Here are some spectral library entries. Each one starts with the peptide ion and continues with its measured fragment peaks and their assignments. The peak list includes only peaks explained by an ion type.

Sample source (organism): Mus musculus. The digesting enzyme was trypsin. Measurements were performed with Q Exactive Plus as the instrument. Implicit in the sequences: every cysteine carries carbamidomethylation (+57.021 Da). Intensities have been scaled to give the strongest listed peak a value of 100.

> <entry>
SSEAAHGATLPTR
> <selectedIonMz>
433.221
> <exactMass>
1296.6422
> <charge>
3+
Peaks
102.055 / 58 imm E; 110.072 / 95 imm H; 112.087 / 7 imm R-NH3; 147.076 / 59 a2; 157.061 / 12 b2-H2O;
158.092 / 38 y1-NH3; 175.072 / 37 b2; 175.119 / 79 y1; 356.192 / 15 y3-NH3; 373.220 / 67 y3;
426.738 / 36 y8 2+; 562.293 / 11 y11 2+; 587.349 / 22 y5; 658.386 / 15 y6; 715.410 / 100 y7;
852.460 / 16 y8
Confidence: 99%

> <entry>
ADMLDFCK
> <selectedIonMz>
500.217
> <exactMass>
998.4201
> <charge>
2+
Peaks
84.081 / 29 imm K-NH3; 86.097 / 100 imm L/I; 104.053 / 58 imm M; 120.081 / 17 imm F; 129.102 / 38 y1-H2O;
130.086 / 17 y1-NH3; 133.043 / 10 imm C(cam); 147.112 / 29 y1; 159.076 / 11 a2; 187.071 / 19 b2;
300.102 / 3 b3-H2O; 307.143 / 22 y2; 318.112 / 3 b3; 423.135 / 3 internal DFC; 454.208 / 16 y3;
569.238 / 26 y4; 682.321 / 20 y5; 813.357 / 8 y6
Confidence: 99%

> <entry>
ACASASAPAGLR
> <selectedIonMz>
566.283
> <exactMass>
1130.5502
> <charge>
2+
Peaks
86.097 / 100 imm L/I; 175.119 / 54 y1; 204.080 / 16 a2; 232.074 / 59 b2; 288.203 / 14 y2;
513.313 / 22 y5; 671.382 / 36 y7; 742.425 / 16 y8; 829.449 / 71 y9; 900.480 / 59 y10
Confidence: 99%

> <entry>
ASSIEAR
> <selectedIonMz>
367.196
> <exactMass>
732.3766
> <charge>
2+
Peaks
60.045 / 46 imm S; 84.045 / 6 imm E-H2O; 86.097 / 43 imm L/I; 102.055 / 6 imm E; 112.087 / 3 imm R-NH3;
131.082 / 68 a2; 141.066 / 6 b2-H2O; 147.077 / 10 internal SS-CO; 157.060 / 3 internal SS-H2O; 158.093 / 6 y1-NH3;
159.077 / 46 b2; 173.129 / 39 internal SI-CO; 175.071 / 6 internal SS; 175.119 / 33 y1; 183.113 / 7 internal SI-H2O;
201.123 / 16 internal SI; 228.099 / 16 b3-H2O; 229.129 / 6 y2-NH3; 243.133 / 2 internal IE; 244.644 / 2 y4 2+;
246.156 / 66 y2; 330.164 / 2 internal SIE; 357.188 / 15 y3-H2O; 375.199 / 100 y3; 488.284 / 41 y4;
557.309 / 4 y5-H2O; 575.315 / 92 y5; 644.338 / 6 y6-H2O; 662.347 / 19 y6
Confidence: 99%

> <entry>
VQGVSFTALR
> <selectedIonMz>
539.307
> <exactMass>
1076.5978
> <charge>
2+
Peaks
84.045 / 15 imm Q-NH3; 86.097 / 100 imm L/I; 101.071 / 4 imm Q; 120.081 / 19 imm F; 158.092 / 3 y1-NH3;
175.119 / 21 y1; 200.139 / 3 a2; 211.107 / 20 b2-NH3; 228.134 / 32 b2; 268.128 / 3 b3-NH3;
285.157 / 18 b3; 359.239 / 3 y3; 460.286 / 10 y4; 607.358 / 11 y5; 694.385 / 39 y6;
793.456 / 3 y7; 850.476 / 87 y8; 961.501 / 9 y9-NH3; 978.536 / 4 y9
Confidence: 99%